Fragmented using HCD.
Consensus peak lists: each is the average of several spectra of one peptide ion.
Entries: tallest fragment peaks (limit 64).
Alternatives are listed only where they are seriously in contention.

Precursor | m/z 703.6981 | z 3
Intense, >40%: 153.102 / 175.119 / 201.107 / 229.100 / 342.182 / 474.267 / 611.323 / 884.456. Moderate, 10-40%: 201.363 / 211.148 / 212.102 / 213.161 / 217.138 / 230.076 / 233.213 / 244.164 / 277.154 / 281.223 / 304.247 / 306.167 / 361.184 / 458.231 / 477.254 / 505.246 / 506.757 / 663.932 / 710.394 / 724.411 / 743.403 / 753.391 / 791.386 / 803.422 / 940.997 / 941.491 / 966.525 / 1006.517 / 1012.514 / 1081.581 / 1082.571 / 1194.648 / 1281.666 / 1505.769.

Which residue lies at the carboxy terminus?
Arginine, i.e. R.

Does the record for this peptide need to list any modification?
No modification to report.

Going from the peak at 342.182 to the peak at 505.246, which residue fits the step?
Gap 163.064: tyrosine (Y), residue mass 163.063.

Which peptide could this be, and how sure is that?
PMLYVSHSLDEILHLADR
Posterior probability: 99%

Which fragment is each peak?
y1 175.119; y3 361.184; y4 474.267; y5 611.323; y5^2 306.167; y6 724.411; y10 1194.648; y11 1281.666; y13 1505.769; y13^2 753.391; y15^2 884.456; y16^2 940.997; y17^2 1006.517; b2 229.100; b3 342.182; b4 505.246; a2 201.107; a4 477.254; int. LY 277.154; y16^2 13C 941.491

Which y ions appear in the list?
y1, y3, y4, y5, y6, y10, y11, y13, y15, y16 and y17.

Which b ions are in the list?
b2, b3 and b4.

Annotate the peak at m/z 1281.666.
The ion y11 gives the peak at m/z 1281.666; it corresponds to the last 11 residues (SLDEILHLADR), charge 1+.